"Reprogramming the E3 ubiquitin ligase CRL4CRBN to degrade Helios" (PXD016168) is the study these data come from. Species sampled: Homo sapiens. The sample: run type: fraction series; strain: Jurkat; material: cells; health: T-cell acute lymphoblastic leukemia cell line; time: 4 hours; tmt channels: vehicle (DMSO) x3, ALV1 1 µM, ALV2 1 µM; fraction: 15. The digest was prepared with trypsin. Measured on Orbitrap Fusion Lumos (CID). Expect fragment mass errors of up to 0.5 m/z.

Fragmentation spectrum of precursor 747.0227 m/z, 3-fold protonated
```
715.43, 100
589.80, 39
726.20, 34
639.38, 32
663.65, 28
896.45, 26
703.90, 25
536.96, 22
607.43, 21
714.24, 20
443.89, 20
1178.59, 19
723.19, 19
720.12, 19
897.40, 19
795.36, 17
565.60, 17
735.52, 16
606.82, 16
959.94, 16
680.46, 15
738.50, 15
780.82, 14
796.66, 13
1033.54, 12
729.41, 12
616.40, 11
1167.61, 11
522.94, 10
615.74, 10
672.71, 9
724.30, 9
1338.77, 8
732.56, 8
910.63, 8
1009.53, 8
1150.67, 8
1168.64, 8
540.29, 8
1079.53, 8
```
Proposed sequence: (tmt)-S(fo)HFEQWGTLTDC(cam)VVM(ox)R [80%]
Fragment matches:
443.89  b5^2
536.96  b6^2
565.60  b7^2
606.82  b8-H2O^2
615.74  b8^2
672.71  b9^2
680.46  y5
723.19  b10^2
732.56  y12-H2O^2
780.82  b11^2
795.36  y6
896.45  y7
897.40  y7+i
959.94  b14^2
1009.53  y8
1150.67  y10-NH3
1167.61  y10
1168.64  y10+i